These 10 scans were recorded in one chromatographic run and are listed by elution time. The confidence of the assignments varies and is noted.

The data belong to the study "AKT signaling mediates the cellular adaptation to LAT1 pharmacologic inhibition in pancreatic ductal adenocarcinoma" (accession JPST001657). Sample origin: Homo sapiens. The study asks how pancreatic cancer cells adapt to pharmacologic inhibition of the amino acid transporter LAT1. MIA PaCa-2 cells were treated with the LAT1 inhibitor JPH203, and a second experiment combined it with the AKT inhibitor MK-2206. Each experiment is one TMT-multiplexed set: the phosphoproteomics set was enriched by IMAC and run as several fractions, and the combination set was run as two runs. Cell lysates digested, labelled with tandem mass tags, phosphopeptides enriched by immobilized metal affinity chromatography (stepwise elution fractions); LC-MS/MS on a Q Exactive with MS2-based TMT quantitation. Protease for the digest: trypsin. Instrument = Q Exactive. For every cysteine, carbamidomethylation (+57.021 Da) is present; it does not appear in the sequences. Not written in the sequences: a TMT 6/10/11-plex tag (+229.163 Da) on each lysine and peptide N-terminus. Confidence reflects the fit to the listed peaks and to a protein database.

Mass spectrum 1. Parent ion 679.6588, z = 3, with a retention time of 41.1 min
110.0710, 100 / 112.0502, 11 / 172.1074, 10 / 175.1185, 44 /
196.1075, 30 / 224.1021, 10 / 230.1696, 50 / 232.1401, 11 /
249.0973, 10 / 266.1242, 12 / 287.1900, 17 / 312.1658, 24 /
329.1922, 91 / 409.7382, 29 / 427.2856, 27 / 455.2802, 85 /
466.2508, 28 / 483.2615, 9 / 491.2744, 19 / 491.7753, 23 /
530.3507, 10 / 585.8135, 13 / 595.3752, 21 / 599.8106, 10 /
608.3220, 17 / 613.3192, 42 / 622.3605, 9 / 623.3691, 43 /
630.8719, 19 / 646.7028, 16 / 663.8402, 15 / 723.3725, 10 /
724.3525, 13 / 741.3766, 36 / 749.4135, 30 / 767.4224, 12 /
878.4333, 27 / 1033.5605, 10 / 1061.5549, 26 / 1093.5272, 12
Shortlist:
1. GPAPAGSPS(+79.97)QHQFHPGR	55%
2. GPAPAGS(+79.97)PSQHQFHPGR	40%
Too few site-determining ions to place the modification firmly.
Organism: Homo sapiens
Fragment annotation for the leading candidate:
H immonium	110.0710
y3	329.1922
b3	455.2802
cleaved tag	230.1696
y1	175.1185
b5	623.3691
y5	613.3192
y6	741.3766
b7-18	749.4135
y4	466.2508
a3	427.2856
y7	878.4333
b10-98	1061.5549
y3-17	312.1658
a5	595.3752
b1	287.1900
b12-98^2+	663.8402
y6-17	724.3525
b7	767.4224
internal QH	266.1242
y2	232.1401
b11-98^2+	599.8106

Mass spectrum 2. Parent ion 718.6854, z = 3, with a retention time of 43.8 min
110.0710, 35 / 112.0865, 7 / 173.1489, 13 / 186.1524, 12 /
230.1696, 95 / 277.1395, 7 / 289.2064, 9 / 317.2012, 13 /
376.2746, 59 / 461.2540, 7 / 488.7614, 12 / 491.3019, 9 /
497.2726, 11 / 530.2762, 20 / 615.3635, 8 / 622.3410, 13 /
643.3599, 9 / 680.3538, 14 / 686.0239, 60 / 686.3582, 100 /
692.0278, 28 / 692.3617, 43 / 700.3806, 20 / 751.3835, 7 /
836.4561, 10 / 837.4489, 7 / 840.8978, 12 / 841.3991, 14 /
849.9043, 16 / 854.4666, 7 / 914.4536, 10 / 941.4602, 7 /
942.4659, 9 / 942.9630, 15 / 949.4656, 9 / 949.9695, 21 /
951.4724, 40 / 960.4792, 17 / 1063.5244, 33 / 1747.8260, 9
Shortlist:
1. SSGS(+79.97)LGHRPSQEMDK	95%
Formula: C80[13C]8H147N24[15N]2O32PS
Precursor error: +0.1 ppm
Share of listed intensity explained: 63%
Organism: Homo sapiens
Fragment annotation:
p-98^3+ isotope	686.3582
cleaved tag	230.1696
p-98^3+	686.0239
y1	376.2746
H immonium	110.0710
y7	1063.5244
b6-98	700.3806
b4-98	530.2762
b14-98^2+ isotope	841.3991
y3	622.3410
b1	317.2012
b14-98^2+	840.8978
b8-98^2+	497.2726
b5-98	643.3599
a1	289.2064
y2	491.3019
b3	461.2540
y4	751.3835
R-17 immonium	112.0865

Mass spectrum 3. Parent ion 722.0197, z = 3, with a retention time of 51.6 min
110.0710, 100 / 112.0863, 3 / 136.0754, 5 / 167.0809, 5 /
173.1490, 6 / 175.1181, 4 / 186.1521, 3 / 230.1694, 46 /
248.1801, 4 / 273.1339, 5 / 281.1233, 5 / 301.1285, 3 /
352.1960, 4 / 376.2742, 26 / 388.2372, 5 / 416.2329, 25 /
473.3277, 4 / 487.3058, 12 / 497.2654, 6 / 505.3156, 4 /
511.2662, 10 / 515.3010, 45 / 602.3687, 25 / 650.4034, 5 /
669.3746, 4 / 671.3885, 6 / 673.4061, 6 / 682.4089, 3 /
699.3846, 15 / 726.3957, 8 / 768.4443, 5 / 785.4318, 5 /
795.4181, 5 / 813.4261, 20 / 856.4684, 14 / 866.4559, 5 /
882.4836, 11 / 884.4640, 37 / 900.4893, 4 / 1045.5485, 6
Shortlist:
1. GEVPGGSAHYGGPS(+79.97)PEK	99%
Formula: C86[13C]8H145N22[15N]2O32P
Precursor error: -1.4 ppm
Share of listed intensity explained: 85%
Organism: Homo sapiens
Fragment annotation:
H immonium	110.0710
cleaved tag	230.1694
b3	515.3010
b8	884.4640
y1	376.2742
b2	416.2329
y3	602.3687
b7	813.4261
a8	856.4684
a3	487.3058
y7-98	882.4836
b9^2+	511.2662
b6	726.3957
y4-98	671.3885
y8-98	1045.5485
y5-98	768.4443
b7-18	795.4181
a2	388.2372
internal HY-28	273.1339
b8-18	866.4559
Y immonium	136.0754
a7	785.4318
b5	669.3746
y2	505.3156
internal HY	301.1285

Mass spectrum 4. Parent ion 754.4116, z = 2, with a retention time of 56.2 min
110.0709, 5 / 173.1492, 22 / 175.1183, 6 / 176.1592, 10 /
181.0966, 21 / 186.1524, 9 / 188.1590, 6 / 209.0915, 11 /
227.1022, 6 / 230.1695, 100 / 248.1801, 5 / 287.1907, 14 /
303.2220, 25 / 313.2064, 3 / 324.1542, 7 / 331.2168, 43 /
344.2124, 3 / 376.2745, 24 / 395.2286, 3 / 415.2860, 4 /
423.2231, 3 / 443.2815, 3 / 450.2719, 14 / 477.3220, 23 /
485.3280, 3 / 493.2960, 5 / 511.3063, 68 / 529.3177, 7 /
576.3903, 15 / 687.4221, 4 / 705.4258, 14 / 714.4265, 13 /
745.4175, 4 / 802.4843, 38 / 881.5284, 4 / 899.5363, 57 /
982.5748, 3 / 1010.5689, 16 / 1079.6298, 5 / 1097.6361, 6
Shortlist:
1. TPT(+79.97)PPEVTK	95%
Formula: C59[13C]8H113N12[15N]2O22P
Precursor error: -0.9 ppm
Share of listed intensity explained: 74%
Organism: Homo sapiens
Fragment annotation:
cleaved tag	230.1695
b3-98	511.3063
y6	899.5363
b1	331.2168
y5	802.4843
a1	303.2220
y1	376.2745
y2	477.3220
y3	576.3903
y6^2+	450.2719
y4	705.4258
internal PE-18	209.0915
internal PPE	324.1542
internal PE	227.1022
y8-98	1079.6298
y6-18	881.5284
y4-18	687.4221
y7-98	982.5748
internal PPEV	423.2231
y4-18^2+	344.2124

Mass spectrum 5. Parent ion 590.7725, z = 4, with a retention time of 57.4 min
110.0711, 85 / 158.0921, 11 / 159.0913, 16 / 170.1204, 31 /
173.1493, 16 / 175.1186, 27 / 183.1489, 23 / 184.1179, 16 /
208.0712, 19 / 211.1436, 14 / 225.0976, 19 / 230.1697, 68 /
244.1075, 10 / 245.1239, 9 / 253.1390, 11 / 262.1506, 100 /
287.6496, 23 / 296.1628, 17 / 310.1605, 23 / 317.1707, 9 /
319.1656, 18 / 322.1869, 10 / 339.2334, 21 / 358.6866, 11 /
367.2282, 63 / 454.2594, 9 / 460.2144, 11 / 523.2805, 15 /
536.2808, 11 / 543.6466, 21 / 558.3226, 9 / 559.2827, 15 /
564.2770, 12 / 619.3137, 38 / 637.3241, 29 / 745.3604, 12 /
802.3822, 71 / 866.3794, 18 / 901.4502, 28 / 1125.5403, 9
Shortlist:
1. HSS(+79.97)NPPLESHVGWVM(+15.99)DSR	85%
Formula: C95[13C]4H152N28[15N]O34PS
Precursor error: -0.4 ppm
Share of listed intensity explained: 75%
Organism: Homo sapiens
Fragment annotation:
y2	262.1506
H immonium	110.0711
y7-64	802.3822
cleaved tag	230.1697
b1	367.2282
b4-98	637.3241
y8-64	901.4502
y1	175.1186
internal PL-28	183.1489
a1	339.2334
internal SH	225.0976
b4-98^2+	319.1656
y7	866.3794
b1^2+	184.1179
W immonium	159.0913
b3-98	523.2805
y5-64	559.2827
internal PL	211.1436
internal PLESH	564.2770
y6-64	745.3604
y1-17	158.0921
y4-64	460.2144
internal GW	244.1075
b2	454.2594
y10-64	1125.5403
y2-17	245.1239

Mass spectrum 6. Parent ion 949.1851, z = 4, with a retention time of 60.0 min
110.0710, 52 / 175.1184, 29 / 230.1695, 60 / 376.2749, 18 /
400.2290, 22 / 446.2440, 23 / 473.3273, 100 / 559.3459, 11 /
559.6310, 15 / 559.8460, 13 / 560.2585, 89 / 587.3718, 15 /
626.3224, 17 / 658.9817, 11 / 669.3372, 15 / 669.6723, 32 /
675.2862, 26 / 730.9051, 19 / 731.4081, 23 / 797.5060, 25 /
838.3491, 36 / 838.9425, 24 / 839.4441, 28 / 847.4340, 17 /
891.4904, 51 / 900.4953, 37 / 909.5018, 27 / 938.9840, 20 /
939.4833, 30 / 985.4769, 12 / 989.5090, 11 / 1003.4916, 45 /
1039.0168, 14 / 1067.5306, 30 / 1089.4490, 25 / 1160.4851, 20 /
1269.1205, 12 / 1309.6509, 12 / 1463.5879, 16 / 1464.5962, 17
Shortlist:
1. KGS(+79.97)TFRPMDTDAEEAGVSTDAGGHYDCPQR	55%
2. KGST(+79.97)FRPMDTDAEEAGVSTDAGGHYDCPQR	35%
Too few site-determining ions to place the modification firmly.
Organism: Homo sapiens
Fragment annotation for the leading candidate:
y4	560.2585
cleaved tag	230.1695
H immonium	110.0710
y6	838.3491
b13-98^2+ isotope	939.4833
b16-98^2+	1067.5306
y1	175.1184
b11-98^2+ isotope	839.4441
y5	675.2862
y9	1089.4490
b11-98^2+	838.9425
b9-98^2+ isotope	731.4081
y3	400.2290
y10	1160.4851
b13-98^2+	938.9840
b9-98^2+	730.9051
y13 isotope	1464.5962
y13	1463.5879
b15-98^2+	1039.0168
b6-98^2+ isotope	559.8460
b6-98^2+	559.3459
b13^3+	658.9817

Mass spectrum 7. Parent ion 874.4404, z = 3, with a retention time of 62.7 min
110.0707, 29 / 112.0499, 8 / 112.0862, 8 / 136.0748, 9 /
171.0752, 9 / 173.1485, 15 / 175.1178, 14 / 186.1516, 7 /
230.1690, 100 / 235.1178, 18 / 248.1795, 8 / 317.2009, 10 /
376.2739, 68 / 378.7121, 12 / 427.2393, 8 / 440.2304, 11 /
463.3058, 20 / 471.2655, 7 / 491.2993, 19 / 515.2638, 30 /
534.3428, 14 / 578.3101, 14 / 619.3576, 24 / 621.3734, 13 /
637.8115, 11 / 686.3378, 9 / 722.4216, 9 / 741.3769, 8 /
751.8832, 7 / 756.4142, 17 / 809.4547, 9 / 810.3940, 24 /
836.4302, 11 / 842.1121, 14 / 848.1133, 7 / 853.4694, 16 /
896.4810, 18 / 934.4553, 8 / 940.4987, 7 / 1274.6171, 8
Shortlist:
1. SES(+79.97)PFRETEPLVSPHQDK	95%
Formula: C106[13C]8H180N27[15N]2O39P
Precursor error: +2.1 ppm
Share of listed intensity explained: 60%
Organism: Homo sapiens
Fragment annotation:
cleaved tag	230.1690
y1	376.2739
b3-98	515.2638
H immonium	110.0707
y3	619.3576
y2	491.2993
internal PH	235.1178
y4	756.4142
y5	853.4694
y4^2+	378.7121
b9-98^2+	637.8115
b1	317.2009
b10-98^2+	686.3378
R-17 immonium	112.0862
y5^2+	427.2393
b9-98	1274.6171
y6	940.4987

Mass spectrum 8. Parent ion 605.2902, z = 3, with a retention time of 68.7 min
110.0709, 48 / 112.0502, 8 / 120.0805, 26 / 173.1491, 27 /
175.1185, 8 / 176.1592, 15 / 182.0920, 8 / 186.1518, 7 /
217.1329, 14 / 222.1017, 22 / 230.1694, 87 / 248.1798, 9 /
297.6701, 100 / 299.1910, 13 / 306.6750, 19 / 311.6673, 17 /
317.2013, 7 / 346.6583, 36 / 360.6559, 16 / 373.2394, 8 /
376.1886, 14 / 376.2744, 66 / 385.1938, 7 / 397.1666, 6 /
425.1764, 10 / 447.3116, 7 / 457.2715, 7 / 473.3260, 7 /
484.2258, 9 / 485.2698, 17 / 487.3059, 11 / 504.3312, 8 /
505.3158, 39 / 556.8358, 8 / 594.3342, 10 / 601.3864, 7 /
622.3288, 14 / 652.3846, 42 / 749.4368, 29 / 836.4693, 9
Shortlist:
1. S(+79.97)WHEESPFEK	99%
Formula: C74[13C]8H119N16[15N]2O26P
Precursor error: -0.1 ppm
Share of listed intensity explained: 56%
Organism: Homo sapiens
Fragment annotation:
cleaved tag	230.1694
y1	376.2744
H immonium	110.0709
y3	652.3846
y2	505.3158
y4	749.4368
F immonium	120.0805
b2-98	485.2698
b3-98^2+	311.6673
b3^2+	360.6559
b3-98	622.3288
b4-98^2+	376.1886
y2-18	487.3059
b4^2+	425.1764
y5	836.4693
b6-98^2+	484.2258
b1	397.1666

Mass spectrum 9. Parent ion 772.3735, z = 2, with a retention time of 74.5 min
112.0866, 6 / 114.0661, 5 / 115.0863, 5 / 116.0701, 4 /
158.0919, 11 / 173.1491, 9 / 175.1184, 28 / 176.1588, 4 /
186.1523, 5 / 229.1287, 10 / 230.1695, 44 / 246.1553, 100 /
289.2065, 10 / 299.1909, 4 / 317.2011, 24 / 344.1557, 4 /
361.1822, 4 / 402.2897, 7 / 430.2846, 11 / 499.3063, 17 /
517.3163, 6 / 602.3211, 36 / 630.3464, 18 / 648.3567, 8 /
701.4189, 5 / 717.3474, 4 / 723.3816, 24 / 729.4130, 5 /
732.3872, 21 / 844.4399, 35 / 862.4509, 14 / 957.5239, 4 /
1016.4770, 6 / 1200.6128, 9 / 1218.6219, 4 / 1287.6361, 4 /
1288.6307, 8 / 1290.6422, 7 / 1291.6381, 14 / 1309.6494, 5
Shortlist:
1. SLS(+79.97)MVDLQDAR	99%
Formula: C58[13C]4H108N16[15N]O24PS
Precursor error: +0.5 ppm
Share of listed intensity explained: 76%
Organism: Homo sapiens
Fragment annotation:
y2	246.1553
cleaved tag	230.1695
y5	602.3211
b6-98	844.4399
y1	175.1184
b1	317.2011
p-98^2+	723.3816
b4-98	630.3464
b3-98	499.3063
y1-17	158.0919
b2	430.2846
a1	289.2065
y2-17	229.1287
b9-98	1200.6128
a2	402.2897
y9-98	1016.4770
R-17 immonium	112.0866
b5-98	729.4130
y3	361.1822
y6	717.3474
y3-17	344.1557
b7-98	957.5239

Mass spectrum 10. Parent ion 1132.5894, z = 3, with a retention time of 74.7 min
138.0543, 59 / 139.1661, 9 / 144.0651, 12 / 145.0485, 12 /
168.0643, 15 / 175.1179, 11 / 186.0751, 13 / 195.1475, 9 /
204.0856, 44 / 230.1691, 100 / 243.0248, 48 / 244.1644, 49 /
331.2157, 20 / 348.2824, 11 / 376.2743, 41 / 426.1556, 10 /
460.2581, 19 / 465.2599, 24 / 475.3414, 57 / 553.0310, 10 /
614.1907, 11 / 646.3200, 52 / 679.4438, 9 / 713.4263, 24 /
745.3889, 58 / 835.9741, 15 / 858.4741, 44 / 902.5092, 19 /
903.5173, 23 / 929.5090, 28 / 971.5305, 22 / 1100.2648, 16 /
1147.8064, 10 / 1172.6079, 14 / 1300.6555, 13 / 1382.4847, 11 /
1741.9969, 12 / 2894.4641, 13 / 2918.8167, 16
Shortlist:
1. TEADVLAENQVLDSSAPKS(+79.97)PSQDVK	95%
Formula: C134[13C]12H243N33[15N]3O53P
Precursor error: -0.4 ppm
Share of listed intensity explained: 52%
Organism: Homo sapiens
Fragment annotation:
cleaved tag	230.1691
b5	745.3889
y2	475.3414
b4	646.3200
b6	858.4741
y1	376.2743
b7	929.5090
y9-98^2+	713.4263
y7-98	971.5305
b1	331.2157
b2	460.2581
y6	902.5092
y12-98^2+	835.9741
b10	1300.6555